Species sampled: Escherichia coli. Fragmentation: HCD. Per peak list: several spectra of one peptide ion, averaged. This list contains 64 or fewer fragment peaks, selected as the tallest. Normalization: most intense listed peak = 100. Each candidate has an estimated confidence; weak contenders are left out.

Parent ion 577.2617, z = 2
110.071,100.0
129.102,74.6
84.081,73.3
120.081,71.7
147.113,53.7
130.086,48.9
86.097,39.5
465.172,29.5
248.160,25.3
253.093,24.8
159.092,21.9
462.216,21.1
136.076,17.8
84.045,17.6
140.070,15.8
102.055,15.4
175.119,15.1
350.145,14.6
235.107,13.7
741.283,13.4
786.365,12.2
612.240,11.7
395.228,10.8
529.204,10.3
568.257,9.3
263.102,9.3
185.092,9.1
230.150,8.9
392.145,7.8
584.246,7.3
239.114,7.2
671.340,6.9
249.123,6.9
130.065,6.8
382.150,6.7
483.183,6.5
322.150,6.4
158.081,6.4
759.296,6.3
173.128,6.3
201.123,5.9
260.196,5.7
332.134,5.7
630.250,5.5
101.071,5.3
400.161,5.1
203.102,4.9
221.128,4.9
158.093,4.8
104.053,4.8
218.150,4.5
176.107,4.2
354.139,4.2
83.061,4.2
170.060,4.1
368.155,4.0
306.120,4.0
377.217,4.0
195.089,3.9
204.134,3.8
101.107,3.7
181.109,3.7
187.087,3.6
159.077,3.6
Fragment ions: y1+ = 147.113, y2+ = 248.160, y3+ = 395.228, y5+ = 671.340, y6+ = 786.365, y7++ = 462.216, b3+ = 368.155, b4+ = 483.183, b5+ = 630.250, b6+ = 759.296, y1-H2O+ = 129.102, y1-NH3+ = 130.086, y2-H2O+ = 230.150, y3-H2O+ = 377.217, b3-H2O+ = 350.145, b4-H2O+ = 465.172, b5-H2O+ = 612.240, b6-H2O+ = 741.283, a1+ = 102.055, a2+ = 203.102, precursor-H2O++ = 568.257, int FT-CO = 221.128, int DF-CO = 235.107, int TH = 239.114, int FT = 249.123, int HD = 253.093, int DF = 263.102, int THD = 354.139, int DFE = 392.145, int HDF = 400.161, int HDFE = 529.204, immonium E-H2O = 84.045, immonium K-NH3 = 84.081, immonium K = 101.107, immonium H = 110.071, immonium F = 120.081
Candidate: ETHDFEFTK [99%]
Modified residues: none
Formula: C52H72N12O18
Monoisotopic mass: 1152.5088 Da
Intensity explained: 76%